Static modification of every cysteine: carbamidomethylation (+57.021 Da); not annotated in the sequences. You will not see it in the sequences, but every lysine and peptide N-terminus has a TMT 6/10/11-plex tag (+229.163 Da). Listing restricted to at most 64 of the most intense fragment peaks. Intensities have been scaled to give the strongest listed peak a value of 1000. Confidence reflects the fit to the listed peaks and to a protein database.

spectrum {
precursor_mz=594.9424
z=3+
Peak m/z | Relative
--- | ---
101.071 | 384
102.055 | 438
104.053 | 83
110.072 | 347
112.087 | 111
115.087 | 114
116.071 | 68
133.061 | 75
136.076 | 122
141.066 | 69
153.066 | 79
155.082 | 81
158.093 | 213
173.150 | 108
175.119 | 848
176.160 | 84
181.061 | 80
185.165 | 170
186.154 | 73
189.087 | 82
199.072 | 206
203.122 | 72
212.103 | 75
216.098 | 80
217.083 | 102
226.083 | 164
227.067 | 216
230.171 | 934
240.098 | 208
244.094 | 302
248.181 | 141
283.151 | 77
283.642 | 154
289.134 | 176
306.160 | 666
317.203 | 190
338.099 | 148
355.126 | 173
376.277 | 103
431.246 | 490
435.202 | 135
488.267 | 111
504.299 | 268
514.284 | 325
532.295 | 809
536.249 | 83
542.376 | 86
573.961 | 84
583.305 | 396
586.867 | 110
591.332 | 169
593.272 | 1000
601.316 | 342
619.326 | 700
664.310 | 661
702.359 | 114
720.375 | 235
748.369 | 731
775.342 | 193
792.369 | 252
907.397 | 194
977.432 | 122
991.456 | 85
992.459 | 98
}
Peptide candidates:
1. SNTSEQDQAGTEMR, 99%
Modified residues: only the fixed ones; Chemical formula: C66[13C]4H116N21[15N]O30S; Theoretical neutral mass: 1781.8053 Da; Precursor mass error: +0.0 ppm; Matched intensity: 74%; Cleavages seen: 13 of 13
Peak annotations:
101.07 → imm(Q)
102.06 → imm(E)
104.05 → imm(M)
112.09 → imm(R-NH3)
158.09 → y1-NH3
175.12 → y1
189.09 → internal-TS
199.07 → internal-SE-H2O
216.10 → internal-NT
217.08 → internal-SE
230.17 → whole tag
244.09 → internal-QD
289.13 → y2-NH3
306.16 → y2
317.20 → b1
431.25 → b2
435.20 → y3
504.30 → a3
514.28 → b3-H2O
532.30 → b3
536.25 → y4
591.33 → a4
593.27 → y5
601.32 → b4-H2O
619.33 → b4
664.31 → y6
720.38 → a5
748.37 → b5
775.34 → y7-NH3
792.37 → y7
907.40 → y8
991.46 → b7
992.46 → b7 iso1

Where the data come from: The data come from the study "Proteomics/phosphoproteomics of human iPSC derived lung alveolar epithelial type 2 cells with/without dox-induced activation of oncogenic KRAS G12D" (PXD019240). Organism of origin: Homo sapiens. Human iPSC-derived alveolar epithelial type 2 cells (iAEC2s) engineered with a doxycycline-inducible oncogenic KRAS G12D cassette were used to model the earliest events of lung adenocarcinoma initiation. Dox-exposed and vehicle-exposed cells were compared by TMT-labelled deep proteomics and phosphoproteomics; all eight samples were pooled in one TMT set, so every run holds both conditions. Recorded for this sample: strain: iPSC line with NKX2-1 GFP and SFTPC tdTomato reporters; material: iPSC-derived alveolar epithelial type 2 cells; genotype: doxycycline-inducible KRAS G12D in AAVS1; extract: whole proteome; tmt mix: doxycycline vs vehicle. The peptides come from proteins digested with trypsin. Mass spectrometer used: Q Exactive HF-X. The software merged each recognised isotope cluster into one peak at charge 1.